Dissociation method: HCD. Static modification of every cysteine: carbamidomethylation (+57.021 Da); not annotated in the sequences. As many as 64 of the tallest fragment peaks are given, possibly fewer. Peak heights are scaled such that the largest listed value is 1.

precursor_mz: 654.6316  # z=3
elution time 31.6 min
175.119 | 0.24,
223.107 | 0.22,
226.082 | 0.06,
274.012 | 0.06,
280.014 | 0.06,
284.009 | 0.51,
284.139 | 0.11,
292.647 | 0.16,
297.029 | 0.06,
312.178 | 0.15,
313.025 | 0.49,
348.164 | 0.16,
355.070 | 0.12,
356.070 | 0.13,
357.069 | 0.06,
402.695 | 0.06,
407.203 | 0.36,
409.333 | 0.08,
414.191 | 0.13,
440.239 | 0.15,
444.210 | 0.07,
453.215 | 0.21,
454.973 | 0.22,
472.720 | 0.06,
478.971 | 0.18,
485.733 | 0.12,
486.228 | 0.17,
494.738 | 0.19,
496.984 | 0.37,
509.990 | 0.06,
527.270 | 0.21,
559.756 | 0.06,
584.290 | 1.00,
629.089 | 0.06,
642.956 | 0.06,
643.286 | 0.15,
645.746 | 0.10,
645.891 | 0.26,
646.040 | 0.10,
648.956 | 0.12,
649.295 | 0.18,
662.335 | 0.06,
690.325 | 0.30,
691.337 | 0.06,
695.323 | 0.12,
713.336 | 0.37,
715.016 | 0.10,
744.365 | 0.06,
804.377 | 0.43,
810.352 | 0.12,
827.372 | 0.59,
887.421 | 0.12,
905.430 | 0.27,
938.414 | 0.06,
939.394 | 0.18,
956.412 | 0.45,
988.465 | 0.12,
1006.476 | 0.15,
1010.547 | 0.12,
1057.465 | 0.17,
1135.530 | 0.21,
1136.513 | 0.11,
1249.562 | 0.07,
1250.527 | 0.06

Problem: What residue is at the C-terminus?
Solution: Arginine, R.

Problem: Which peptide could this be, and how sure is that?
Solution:
#1 SYRPWNTTENEGSQHR, probability 99%

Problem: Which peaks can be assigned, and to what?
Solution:
175.12  y1
312.18  y2
440.24  y3
527.27  y4
584.29  y5
292.65  y5²⁺
713.34  y6
827.37  y7
414.19  y7²⁺
956.41  y8
1057.47  y9
407.20  b3
690.33  b5
804.38  b6
402.70  b6²⁺
905.43  b7
453.22  b7²⁺
1006.48  b8
1135.53  b9
1249.56  b10
284.14  y5-NH3²⁺
695.32  y6-H2O
348.16  y6-H2O²⁺
810.35  y7-NH3
938.41  y8-H2O
939.39  y8-NH3
887.42  b7-H2O
444.21  b7-H2O²⁺
988.47  b8-H2O
494.74  b8-H2O²⁺
559.76  b9-NH3²⁺
223.11  a2
648.96  prec-NH3³⁺
649.30  prec-NH3³⁺ M+1

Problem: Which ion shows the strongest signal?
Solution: m/z 584.290 is due to y5, that is, the last 5 residues (GSQHR), charge 1+.

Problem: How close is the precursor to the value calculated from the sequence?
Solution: The calculated m/z comes out at 654.6331, for an error of -2.4 ppm.

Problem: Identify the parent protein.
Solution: Potassium voltage-gated channel subfamily V member 2 (KCNV2, Q8TDN2), residues 12 to 27.

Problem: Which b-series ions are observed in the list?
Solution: b3, b5, b6, b7, b8, b9 and b10.